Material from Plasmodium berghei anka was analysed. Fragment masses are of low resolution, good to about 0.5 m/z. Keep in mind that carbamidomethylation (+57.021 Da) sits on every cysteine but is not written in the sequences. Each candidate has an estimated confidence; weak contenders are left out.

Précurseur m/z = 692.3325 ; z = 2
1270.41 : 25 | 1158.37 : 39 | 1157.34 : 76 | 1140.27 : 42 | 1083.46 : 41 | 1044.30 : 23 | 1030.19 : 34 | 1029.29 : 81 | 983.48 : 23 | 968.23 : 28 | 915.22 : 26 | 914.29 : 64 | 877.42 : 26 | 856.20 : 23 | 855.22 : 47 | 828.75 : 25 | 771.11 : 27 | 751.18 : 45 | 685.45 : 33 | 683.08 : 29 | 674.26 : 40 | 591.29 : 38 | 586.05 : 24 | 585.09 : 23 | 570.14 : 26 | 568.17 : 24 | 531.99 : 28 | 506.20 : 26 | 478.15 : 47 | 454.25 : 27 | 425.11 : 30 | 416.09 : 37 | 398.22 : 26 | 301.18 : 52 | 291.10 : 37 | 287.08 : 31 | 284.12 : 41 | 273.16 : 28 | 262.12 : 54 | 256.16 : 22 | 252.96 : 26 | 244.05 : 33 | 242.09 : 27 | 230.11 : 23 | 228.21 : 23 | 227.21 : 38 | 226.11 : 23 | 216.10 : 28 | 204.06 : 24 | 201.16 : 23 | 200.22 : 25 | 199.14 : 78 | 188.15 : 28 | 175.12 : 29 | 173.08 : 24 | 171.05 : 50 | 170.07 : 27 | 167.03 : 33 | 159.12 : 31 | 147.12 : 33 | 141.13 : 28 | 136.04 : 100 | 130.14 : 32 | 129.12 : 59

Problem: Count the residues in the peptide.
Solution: 11 residues in total.

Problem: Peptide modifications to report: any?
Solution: Modifications to report: none.

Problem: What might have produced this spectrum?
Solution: ILQDYCISESR
Conf.: near certain, 99%
Close rivals: none

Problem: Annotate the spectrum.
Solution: 175.12 [y1] | 262.12 [y2] | 478.15 [y4] | 591.29 [y5] | 751.18 [y6] | 914.29 [y7] | 1029.29 [y8] | 1157.34 [y9] | 1270.41 [y10] | 227.21 [b2] | 199.14 [a2] | 683.08 [precursor-18(2+)] | 136.04 [imm(Y)] | 915.22 [y7 iso1] | 1030.19 [y8 iso1] | 1158.37 [y9 iso1]